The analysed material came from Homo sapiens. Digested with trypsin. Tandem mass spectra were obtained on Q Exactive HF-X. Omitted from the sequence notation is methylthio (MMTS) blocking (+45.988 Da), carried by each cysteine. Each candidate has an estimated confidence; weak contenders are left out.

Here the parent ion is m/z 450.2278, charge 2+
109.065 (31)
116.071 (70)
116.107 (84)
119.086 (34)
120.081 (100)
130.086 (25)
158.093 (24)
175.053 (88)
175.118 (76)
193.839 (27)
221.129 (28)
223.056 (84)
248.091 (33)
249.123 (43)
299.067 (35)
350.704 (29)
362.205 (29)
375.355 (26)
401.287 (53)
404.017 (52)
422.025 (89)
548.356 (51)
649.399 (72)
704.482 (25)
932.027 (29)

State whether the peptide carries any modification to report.
No, nothing to report.

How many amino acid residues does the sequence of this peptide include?
7 amino acid residues.

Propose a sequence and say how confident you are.
TCTFILR (98%)

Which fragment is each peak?
120.08 (imm F), 158.09 (y1-NH3), 175.12 (y1), 223.06 (a2), 362.21 (TFI internal), 401.29 (y3), 548.36 (y4), 649.40 (y5)